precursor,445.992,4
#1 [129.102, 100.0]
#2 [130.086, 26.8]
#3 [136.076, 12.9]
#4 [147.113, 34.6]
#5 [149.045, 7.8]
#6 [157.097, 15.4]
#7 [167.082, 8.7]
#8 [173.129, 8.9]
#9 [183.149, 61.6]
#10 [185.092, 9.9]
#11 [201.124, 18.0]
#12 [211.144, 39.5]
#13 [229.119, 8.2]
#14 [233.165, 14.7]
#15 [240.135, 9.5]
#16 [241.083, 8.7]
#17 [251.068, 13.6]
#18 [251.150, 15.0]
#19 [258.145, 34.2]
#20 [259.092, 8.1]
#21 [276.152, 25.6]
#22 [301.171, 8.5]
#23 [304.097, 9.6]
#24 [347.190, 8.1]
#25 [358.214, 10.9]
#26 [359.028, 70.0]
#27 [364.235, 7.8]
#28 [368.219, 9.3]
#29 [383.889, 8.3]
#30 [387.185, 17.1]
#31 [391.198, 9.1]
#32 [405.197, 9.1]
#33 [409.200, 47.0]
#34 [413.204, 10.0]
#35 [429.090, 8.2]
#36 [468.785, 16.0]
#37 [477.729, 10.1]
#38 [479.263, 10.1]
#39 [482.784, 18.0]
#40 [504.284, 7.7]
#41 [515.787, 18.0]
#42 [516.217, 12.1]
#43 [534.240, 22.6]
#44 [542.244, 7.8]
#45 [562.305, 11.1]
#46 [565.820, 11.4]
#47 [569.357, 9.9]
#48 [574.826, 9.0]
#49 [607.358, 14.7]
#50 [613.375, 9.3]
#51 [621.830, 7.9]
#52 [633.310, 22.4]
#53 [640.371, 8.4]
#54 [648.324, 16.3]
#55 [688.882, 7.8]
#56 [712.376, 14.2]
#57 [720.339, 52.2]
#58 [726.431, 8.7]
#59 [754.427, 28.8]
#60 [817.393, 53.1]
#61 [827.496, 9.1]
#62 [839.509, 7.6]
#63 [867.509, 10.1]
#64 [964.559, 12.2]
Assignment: PLFKDLLHPSVEEEK
Estimated probability: 0.99
Modified residues: none
Molecular formula: C82H129N19O25
Share of listed intensity explained: 70%
Cleavages seen: 12 of 14
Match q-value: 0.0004
Neutral mass: 1779.939 Da
Residues the ladder does not order: P1-L2
Fragment annotation:
* 129.102 = y1-18
* 130.086 = y1-17
* 147.113 = y1
* 157.097 = internal-PS-28
* 167.082 = internal-PS-18
* 183.149 = a2
* 185.092 = internal-PS
* 201.124 = internal-DL-28
* 211.144 = b2
* 229.119 = internal-DL
* 241.083 = internal-EE-18
* 251.150 = internal-LH
* 258.145 = y2-18
* 259.092 = internal-EE
* 276.152 = y2
* 301.171 = b5^2
* 358.214 = b3
* 364.235 = internal-LLH
* 387.185 = y3-18
* 391.198 = internal-FKD
* 405.197 = y3
* 409.200 = y7^2
* 413.204 = internal-PSVE
* 477.729 = y8^2
* 479.263 = internal-DLLH
* 482.784 = b8^2
* 504.284 = internal-LFKD
* 534.240 = y4
* 542.244 = internal-PSVEE
* 565.820 = b10-18^2
* 574.826 = b10^2
* 633.310 = y5
* 648.324 = y11^2
* 688.882 = b12^2
* 712.376 = y12^2
* 720.339 = y6
* 817.393 = y7
* 827.496 = b7
* 964.559 = b8

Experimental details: The biological source of the sample is Pocillopora acuta. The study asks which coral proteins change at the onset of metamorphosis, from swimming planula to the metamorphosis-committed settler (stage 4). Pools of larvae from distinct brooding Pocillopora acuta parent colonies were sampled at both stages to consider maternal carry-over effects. Sample conditions: material: whole larvae (pool of 10); time: planula larva. Proteins were proteolysed with trypsin. Instrument and fragmentation method: Q Exactive HF, HCD.